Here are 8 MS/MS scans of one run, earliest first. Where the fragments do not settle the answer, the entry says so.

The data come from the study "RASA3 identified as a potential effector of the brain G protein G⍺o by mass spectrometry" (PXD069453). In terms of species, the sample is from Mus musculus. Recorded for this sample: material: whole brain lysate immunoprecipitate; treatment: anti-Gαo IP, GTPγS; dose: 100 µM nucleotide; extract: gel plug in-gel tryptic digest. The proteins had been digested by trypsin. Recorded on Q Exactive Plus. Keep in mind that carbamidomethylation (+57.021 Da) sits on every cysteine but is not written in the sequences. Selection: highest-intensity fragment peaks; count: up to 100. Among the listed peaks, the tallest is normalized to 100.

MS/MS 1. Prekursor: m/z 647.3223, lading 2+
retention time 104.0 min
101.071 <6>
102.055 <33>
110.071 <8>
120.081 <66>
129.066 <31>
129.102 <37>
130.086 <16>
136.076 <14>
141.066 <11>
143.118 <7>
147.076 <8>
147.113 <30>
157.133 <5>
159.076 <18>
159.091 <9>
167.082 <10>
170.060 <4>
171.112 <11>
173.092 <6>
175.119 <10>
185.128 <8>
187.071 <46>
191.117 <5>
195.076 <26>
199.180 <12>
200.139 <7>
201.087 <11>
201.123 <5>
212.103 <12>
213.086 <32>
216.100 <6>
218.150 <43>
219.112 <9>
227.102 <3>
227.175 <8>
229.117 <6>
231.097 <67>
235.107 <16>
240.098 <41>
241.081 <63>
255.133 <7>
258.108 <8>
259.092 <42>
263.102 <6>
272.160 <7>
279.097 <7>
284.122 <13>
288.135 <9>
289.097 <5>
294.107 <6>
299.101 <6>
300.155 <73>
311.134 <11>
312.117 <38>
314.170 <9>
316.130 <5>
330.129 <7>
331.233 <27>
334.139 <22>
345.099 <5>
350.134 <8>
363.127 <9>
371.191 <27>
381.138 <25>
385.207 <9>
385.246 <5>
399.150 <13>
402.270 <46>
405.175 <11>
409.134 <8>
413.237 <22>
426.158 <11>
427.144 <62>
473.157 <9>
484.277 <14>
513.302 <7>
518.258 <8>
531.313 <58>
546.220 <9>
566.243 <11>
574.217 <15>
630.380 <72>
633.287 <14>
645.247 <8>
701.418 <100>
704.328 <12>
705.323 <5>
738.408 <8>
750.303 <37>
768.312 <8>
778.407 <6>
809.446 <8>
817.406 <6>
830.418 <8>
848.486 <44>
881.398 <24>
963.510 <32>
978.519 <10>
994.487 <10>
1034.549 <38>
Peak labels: y1 (147.11), y4 (566.24), y5 (768.31), y6 (881.40), y7 (994.49), b2 (187.07), b3 (300.16), b4 (413.24), y1-H2O (129.10), y1-NH3 (130.09), a2 (159.08), a3 (272.16), a4 (385.25), immonium Q (101.07), immonium W (159.09)
Call: DALLLW(ox)CQMK
Confidence: 25%
Also possible: DALLLWCQM(ox)K, 15%

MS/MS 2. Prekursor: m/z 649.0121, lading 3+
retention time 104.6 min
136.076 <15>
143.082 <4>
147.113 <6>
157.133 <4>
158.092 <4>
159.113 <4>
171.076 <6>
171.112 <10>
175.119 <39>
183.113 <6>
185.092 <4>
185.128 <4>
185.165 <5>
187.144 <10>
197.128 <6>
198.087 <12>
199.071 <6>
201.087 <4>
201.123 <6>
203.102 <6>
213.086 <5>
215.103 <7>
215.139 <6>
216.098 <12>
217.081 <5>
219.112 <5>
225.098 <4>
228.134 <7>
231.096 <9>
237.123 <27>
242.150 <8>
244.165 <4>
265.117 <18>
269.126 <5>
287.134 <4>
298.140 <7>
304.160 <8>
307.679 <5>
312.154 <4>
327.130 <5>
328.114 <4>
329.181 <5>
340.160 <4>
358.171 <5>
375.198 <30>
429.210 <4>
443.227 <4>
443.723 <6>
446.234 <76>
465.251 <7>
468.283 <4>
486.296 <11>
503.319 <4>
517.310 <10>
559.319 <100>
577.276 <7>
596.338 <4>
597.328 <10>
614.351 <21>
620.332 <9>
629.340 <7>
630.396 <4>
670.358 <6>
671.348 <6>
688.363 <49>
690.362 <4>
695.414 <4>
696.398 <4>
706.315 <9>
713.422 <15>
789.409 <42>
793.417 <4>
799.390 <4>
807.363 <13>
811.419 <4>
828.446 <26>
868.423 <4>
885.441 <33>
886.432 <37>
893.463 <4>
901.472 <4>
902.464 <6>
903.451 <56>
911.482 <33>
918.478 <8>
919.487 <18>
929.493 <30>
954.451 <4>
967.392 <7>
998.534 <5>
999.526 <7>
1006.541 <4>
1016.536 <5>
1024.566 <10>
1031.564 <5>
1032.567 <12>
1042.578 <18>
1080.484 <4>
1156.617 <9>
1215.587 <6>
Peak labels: y1 (175.12), y2 (304.16), y3 (375.20), y4 (446.23), y5 (559.32), y6 (688.36), y7 (789.41), y8 (903.45), y9 (1016.54), b1 (171.11), b4 (486.30), b5 (614.35), b5^2+ (307.68), b6 (713.42), b7 (828.45), b8 (929.49), b8^2+ (465.25), b9 (1042.58), b10 (1156.62), b11^2+ (629.34), y1-NH3 (158.09), y2-NH3 (287.13), y3-NH3 (358.17), y4-NH3 (429.21), y8-H2O (885.44), y8-NH3 (886.43), y8-H2O^2+ (443.23), y9-H2O (998.53), y11-NH3 (1215.59), b4-H2O (468.28), b5-H2O (596.34), b5-NH3 (597.33), b6-H2O (695.41), b6-NH3 (696.40), b7-NH3 (811.42), b8-H2O (911.48), b9-H2O (1024.57), b11-H2O^2+ (620.33), a2 (244.17), int(AA) (143.08), int(LA-CO) (157.13), int(TT-H2O) (185.09), int(LA) (185.13), int(TL-CO) (187.14), int(TL-H2O) (197.13), int(NT-H2O) (198.09), int(DT-H2O) (199.07), int(AE) (201.09), int(TT) (203.10), int(TE-H2O) (213.09), int(VD) (215.10), int(TL) (215.14), int(NT) (216.10), int(DT) (217.08), int(QV) (228.13), int(TE) (231.10), int(LQ) (242.15), int(TLN) (329.18)
Call: (ac)-KTTLQVDTLNTELAAER
Confidence: 90%
Also possible: none
Mods: acetylation on the N-terminus

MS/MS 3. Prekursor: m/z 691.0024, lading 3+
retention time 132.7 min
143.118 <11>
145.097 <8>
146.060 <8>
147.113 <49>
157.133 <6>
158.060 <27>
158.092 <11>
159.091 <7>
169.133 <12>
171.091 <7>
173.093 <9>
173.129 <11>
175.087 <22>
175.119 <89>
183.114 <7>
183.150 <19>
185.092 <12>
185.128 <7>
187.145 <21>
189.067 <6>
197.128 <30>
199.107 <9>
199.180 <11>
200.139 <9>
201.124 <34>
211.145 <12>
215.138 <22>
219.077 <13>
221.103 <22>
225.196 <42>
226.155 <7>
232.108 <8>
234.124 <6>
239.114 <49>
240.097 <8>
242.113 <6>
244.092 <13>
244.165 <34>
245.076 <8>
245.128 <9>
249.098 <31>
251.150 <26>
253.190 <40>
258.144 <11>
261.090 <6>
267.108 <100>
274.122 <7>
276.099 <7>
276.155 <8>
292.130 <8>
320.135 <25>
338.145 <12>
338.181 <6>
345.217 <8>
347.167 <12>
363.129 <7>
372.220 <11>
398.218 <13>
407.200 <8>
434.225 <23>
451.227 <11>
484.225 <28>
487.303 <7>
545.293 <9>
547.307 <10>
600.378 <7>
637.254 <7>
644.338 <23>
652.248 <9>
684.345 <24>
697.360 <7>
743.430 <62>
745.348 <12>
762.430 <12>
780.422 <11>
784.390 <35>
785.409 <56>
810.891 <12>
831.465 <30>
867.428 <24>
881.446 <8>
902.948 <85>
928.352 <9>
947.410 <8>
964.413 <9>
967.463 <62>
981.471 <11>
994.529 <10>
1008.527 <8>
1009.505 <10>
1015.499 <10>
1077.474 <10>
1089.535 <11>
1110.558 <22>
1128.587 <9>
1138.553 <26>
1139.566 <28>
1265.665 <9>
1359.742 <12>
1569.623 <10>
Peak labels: y1 (175.12), y4 (487.30), y5 (600.38), y8 (831.47), y9 (994.53), y12 (1265.67), y15^2+ (810.89), y16^2+ (867.43), y17^2+ (902.95), y18^2+ (967.46), b2 (267.11), b3 (338.15), b4 (451.23), b10 (1077.47), y1-NH3 (158.09), b2-H2O (249.10), b3-H2O (320.14), a2 (239.11), int(AYG) (292.13)
Call: HEALMSDLSAYGSSIQALR and a sodium ion in place of a proton (+21.982 Da), position not fixed by the fragments
Confidence: 90%
Also possible: none

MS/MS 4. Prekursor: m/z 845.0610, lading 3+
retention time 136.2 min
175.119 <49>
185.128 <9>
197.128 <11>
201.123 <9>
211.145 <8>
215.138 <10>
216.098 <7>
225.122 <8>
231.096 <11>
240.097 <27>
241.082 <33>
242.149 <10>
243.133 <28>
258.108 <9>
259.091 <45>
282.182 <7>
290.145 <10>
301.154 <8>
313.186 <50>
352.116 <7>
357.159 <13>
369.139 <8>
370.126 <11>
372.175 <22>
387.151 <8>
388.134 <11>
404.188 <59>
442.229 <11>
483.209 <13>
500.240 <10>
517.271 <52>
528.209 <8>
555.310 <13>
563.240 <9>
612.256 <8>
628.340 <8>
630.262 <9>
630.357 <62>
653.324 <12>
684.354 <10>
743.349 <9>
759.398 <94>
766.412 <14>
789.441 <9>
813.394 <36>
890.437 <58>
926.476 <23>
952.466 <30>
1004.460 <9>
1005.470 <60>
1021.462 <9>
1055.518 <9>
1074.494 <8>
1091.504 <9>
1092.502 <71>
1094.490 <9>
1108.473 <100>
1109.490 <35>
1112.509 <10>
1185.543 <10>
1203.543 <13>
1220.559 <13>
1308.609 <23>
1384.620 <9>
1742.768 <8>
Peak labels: y1 (175.12), y2 (290.15), y3 (404.19), y4 (517.27), y5 (630.36), y6 (759.40), y7 (890.44), y8 (1005.47), y9 (1092.50), y10 (1220.56), b2 (185.13), b3 (313.19), b5 (555.31), b6 (684.35), b7 (813.39), b8 (926.48), b9 (1055.52), y4-NH3 (500.24), y9-H2O (1074.49), y10-NH3 (1203.54), int(LE-CO) (215.14), int(QS) (216.10), int(LE-H2O) (225.12), int(EE-CO) (231.10), int(EQ-H2O) (240.10), int(EE-H2O) (241.08), int(QL) (242.15), int(LE) (243.13), int(EQ) (258.11), int(EE) (259.09), int(EEQ-H2O) (369.14), int(EEE-H2O) (370.13), int(LEE) (372.18), int(EEQ) (387.15), int(EEE) (388.13), int(AQLE) (442.23)
Call: IAQLEEELEEEQSN(deam)MELLNDR
Confidence: 99%
Also possible: none
Mods: deamidation on N14

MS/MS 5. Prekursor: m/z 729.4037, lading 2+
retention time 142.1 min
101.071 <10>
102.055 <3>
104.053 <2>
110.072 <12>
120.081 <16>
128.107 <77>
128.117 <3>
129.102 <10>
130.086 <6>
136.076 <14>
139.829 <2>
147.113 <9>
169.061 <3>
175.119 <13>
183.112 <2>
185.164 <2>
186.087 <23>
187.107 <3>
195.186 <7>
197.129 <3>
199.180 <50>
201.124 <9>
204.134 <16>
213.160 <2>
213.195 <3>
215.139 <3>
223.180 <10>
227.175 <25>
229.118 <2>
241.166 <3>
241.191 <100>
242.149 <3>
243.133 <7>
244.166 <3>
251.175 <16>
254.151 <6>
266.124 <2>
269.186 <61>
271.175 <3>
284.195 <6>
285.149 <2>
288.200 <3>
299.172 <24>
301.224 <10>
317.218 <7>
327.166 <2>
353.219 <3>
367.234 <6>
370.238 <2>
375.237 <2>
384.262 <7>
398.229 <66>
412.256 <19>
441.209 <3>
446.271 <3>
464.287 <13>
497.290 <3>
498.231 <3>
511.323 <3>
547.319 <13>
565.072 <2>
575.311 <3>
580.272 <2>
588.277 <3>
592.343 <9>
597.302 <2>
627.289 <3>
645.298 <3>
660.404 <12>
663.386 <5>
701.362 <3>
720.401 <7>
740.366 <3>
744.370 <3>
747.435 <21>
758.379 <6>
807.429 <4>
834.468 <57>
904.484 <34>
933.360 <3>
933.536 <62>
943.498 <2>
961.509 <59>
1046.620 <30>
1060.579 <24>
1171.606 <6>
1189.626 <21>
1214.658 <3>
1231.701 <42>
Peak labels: y1 (147.11), y2 (204.13), y3 (317.22), y4 (464.29), y5 (592.34), y6 (663.39), y7 (720.40), y8 (807.43), y9 (904.48), y10 (961.51), y11 (1060.58), y12 (1189.63), b2 (269.19), b3 (398.23), b4 (497.29), y1-H2O (129.10), y1-NH3 (130.09), y2-NH3 (187.11), y5-NH3 (575.31), y10-H2O (943.50), y12-H2O (1171.61), b2-H2O (251.18), a1 (128.11), a2 (241.19), a3 (370.24), int(EV-CO) (201.12), int(IE-CO) (215.14), int(EV) (229.12), int(IE) (243.13), int(VGP) (254.15), int(PSGAQ) (441.21), int(PSGAQF) (588.28), immonium Q (101.07), immonium E (102.06), immonium F (120.08)
Call: (ac)-LIEVGPSGAQFLGK
Confidence: 80%
Also possible: none

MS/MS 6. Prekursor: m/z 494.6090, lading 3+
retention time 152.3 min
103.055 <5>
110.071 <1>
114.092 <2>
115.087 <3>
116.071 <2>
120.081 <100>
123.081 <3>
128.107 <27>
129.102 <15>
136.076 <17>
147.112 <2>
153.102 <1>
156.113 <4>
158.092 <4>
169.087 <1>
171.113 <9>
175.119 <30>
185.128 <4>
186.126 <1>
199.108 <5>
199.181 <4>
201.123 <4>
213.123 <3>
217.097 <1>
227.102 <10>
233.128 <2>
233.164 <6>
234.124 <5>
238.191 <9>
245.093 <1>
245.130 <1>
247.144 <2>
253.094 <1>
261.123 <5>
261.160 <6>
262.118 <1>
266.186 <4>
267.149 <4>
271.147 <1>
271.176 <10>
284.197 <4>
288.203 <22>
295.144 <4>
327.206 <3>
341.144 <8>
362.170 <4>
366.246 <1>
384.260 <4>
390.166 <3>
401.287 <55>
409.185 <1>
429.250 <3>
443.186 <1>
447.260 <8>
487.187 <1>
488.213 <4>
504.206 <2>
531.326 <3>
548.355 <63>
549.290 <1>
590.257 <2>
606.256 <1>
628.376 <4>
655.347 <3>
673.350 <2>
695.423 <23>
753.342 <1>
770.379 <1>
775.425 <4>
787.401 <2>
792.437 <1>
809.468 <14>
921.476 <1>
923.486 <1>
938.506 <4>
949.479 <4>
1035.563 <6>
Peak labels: y1 (175.12), y2 (288.20), y3 (401.29), y4 (548.36), y5 (695.42), y6 (809.47), y7 (938.51), y8 (1035.56), b2 (284.20), b3 (447.26), b5 (673.35), b6 (787.40), y1-NH3 (158.09), y2-NH3 (271.18), y3-NH3 (384.26), y4-NH3 (531.33), y6-NH3 (792.44), y7-NH3 (921.48), b2-H2O (266.19), b3-H2O (429.25), b5-H2O (655.35), b6-NH3 (770.38), a1 (128.11), int(PE-CO) (199.11), int(PE) (227.10), int(YP-CO) (233.13), int(FL-CO) (233.16), int(NF-CO) (234.12), int(YP) (261.12), int(FL) (261.16), int(NF) (262.12), int(FF-CO) (267.15), int(FF) (295.14), int(PEN) (341.14), int(YPE) (390.17), int(NFF) (409.19), int(PENF) (488.21), int(YPEN) (504.21), immonium F (120.08), immonium Y (136.08)
Call: (ac)-IKYPENFFLLR
Confidence: 90%
Also possible: none
Mods: acetylation on the N-terminus

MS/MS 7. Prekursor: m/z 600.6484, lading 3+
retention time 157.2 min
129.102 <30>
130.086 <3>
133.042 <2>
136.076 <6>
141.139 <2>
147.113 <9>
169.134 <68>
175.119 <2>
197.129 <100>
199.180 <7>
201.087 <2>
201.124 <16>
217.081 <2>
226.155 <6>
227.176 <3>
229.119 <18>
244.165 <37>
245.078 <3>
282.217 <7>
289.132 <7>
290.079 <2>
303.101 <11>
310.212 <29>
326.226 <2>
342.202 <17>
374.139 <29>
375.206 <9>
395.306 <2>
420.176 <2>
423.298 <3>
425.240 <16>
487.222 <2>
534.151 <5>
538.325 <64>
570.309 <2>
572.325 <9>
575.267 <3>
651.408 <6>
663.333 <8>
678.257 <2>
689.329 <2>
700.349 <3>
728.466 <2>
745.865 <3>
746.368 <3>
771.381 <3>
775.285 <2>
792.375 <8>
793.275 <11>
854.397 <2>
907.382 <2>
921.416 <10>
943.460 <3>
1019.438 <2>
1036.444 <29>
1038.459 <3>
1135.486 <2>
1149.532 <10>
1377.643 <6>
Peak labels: y1 (147.11), y2 (244.17), y3 (375.21), y5 (663.33), y6 (792.38), y7 (921.42), y8 (1036.44), y9 (1149.53), y9^2+ (575.27), y11 (1377.64), y11^2+ (689.33), y12^2+ (745.87), b2 (197.13), b3 (310.21), b4 (423.30), b5 (538.33), b6 (651.41), y1-H2O (129.10), y1-NH3 (130.09), y2-H2O (226.16), a2 (169.13), a3 (282.22), int(IL-CO) (199.18), int(LD-CO) (201.12), int(DE-CO) (217.08), int(IL) (227.18), int(LD) (229.12), int(DE) (245.08), int(CK) (289.13), int(EC) (290.08), int(ILD) (342.20), int(CKM) (420.18), int(DEEC) (534.15), immonium C(cam) (133.04), y12^2+ iso1 (746.37)
Call: (+26)-LGILDLLDEECKMPK
Confidence: 90%
Also possible: none
Mods: an acetaldehyde adduct on the N-terminus

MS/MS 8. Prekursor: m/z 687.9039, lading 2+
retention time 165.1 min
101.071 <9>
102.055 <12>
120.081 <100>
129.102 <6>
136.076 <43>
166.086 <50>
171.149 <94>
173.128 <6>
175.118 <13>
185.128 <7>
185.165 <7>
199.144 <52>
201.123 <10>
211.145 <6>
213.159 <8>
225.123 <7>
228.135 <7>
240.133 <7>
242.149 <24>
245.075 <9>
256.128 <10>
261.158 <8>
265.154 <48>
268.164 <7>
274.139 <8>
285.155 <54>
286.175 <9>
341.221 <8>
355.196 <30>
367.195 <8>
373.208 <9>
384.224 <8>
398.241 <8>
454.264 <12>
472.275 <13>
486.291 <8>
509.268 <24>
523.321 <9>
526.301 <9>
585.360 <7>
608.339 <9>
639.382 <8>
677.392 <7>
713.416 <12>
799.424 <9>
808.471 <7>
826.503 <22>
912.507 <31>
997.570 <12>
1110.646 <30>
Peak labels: y1 (166.09), y2 (265.15), b2 (199.14), b3 (286.18), b4 (373.21), b5 (472.28), b6 (585.36), b7 (713.42), b8 (826.50), b10 (997.57), b11 (1110.65), b3-H2O (268.16), b4-H2O (355.20), b5-H2O (454.26), a2 (171.15), int(VL-CO) (185.17), int(VL) (213.16), int(NI) (228.14), int(LQ) (242.15), int(VSS-H2O) (256.13), int(VSS) (274.14), int(LGN) (285.16), int(GNIV) (384.22), int(LGNI) (398.24), immonium Q (101.07), immonium F (120.08)
Call: VVSSVLQLGNIVF
Confidence: 99%
Also possible: none
Mods: none